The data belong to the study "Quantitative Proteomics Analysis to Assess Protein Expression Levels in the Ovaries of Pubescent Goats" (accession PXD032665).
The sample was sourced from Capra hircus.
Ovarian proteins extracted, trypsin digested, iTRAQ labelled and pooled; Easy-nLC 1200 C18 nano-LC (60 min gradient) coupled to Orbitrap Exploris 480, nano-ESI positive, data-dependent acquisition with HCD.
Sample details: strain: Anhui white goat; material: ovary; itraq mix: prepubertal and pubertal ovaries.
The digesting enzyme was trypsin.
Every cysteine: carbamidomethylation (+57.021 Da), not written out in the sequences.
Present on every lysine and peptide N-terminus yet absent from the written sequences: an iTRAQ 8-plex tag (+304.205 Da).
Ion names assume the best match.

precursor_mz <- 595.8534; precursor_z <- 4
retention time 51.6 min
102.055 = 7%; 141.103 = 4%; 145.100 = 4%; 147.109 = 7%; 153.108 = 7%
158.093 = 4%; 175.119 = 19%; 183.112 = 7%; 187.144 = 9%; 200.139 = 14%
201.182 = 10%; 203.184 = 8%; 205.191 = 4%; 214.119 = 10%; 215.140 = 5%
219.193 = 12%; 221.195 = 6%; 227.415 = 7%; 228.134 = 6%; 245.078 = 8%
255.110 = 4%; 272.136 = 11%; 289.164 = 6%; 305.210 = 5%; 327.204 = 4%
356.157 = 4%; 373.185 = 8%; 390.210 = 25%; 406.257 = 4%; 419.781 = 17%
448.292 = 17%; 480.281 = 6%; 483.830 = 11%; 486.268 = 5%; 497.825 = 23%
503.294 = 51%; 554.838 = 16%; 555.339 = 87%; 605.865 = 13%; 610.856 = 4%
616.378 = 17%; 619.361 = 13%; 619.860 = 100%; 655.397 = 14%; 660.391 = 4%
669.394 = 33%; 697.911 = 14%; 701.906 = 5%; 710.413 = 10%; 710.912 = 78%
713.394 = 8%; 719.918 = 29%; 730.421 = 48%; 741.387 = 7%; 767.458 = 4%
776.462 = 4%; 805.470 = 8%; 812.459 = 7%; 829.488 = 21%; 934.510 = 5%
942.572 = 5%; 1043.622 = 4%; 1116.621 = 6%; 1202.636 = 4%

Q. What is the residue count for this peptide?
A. 16 residues.

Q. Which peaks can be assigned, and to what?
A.
175.12: y1
289.16: y2
390.21: y3
503.29: y4
616.38: y5
730.42: y6
829.49: y7
942.57: y8
1043.62: y9
406.26: b1
419.78: b2^2+
448.29: b3^2+
497.83: b4^2+
555.34: b5^2+
619.86: b6^2+
669.39: b7^2+
719.92: b8^2+
776.46: b9^2+
158.09: y1-NH3
272.14: y2-NH3
373.19: y3-NH3
486.27: y4-NH3
713.39: y6-NH3
812.46: y7-NH3
610.86: b6-H2O^2+
660.39: b7-H2O^2+
710.91: b8-H2O^2+
767.46: b9-H2O^2+
187.14: int TI-CO
200.14: int NI-CO
214.12: int VN
215.14: int TI
228.13: int NI
245.08: int DE
327.20: int IVN
102.06: E immonium
305.21: intact tag

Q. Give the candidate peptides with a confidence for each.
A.
#1 TKGVDEVTIVNILTNR, probability 99%

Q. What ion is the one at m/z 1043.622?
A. At m/z 1043.622 the ion is y9, which denotes the last 9 residues (TIVNILTNR), charge 1+.